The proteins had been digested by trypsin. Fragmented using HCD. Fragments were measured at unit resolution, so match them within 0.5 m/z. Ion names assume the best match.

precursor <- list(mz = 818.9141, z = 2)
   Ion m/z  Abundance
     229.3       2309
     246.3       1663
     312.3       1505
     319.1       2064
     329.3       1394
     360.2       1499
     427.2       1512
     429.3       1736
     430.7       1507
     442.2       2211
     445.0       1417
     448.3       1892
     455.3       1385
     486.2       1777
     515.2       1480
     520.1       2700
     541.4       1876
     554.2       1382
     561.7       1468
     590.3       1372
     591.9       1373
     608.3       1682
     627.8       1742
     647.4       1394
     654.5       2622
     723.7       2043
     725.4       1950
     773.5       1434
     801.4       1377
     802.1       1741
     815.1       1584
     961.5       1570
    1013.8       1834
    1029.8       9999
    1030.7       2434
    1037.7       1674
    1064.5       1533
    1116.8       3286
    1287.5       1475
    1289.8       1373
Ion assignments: y11 1029.8, y12 1116.8, y11 13C 1030.7, b2-NH3 229.3, b6 608.3, b2 246.3, y7 647.4, b6-H2O 590.3
Match: MNSTSSPTIAVTAATGK
Confidence: good
Error: -0.1 ppm
Intensity explained: 31%
Protein's organism: Deinococcus radiodurans
Observed mass: 1635.814 Da
Residues whose order the peaks leave open: M1-N2, S3-S5, P7-A10, V11-K17